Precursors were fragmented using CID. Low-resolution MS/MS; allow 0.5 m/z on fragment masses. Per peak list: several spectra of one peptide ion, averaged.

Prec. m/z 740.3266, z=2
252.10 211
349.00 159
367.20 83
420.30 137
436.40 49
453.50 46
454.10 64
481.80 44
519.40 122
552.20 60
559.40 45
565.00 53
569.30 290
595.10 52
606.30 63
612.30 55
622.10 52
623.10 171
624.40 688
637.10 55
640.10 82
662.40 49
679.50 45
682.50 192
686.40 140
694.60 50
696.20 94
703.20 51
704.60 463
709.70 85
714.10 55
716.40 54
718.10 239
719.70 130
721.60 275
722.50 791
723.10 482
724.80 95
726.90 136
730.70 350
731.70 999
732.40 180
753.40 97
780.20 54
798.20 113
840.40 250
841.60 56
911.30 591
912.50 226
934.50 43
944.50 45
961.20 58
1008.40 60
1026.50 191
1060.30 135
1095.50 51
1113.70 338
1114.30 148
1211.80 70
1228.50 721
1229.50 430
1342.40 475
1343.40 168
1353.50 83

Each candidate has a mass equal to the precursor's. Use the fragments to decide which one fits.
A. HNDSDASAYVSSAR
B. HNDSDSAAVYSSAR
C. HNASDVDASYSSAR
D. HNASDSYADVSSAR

A - HNDSDASAYVSSAR. Compare the matched b and y ions: 19 for A, 15 for B, 6 for C and 8 for D.

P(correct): 99%
Peak assignments: p-H2O++ (731.70); y12 (1228.50); y9 (911.30); y13 (1342.40); y12 13C (1229.50); y11 (1113.70); b5 (569.30); y8 (840.40); b2 (252.10); y6 (682.50); y10 (1026.50); b6-NH3 (623.10); y13 13C (1343.40); b3-H2O (349.00); y4 (420.30); b10 (1060.30); y5 (519.40); b8 (798.20); y7 (753.40); b3 (367.20); b6 (640.10); b4 (454.10); y10-H2O (1008.40); b5-NH3 (552.20); b9 (961.20); y8 13C (841.60); a6 (612.30); b8-H2O (780.20); b6-H2O (622.10); y11-H2O (1095.50); b9-NH3 (944.50)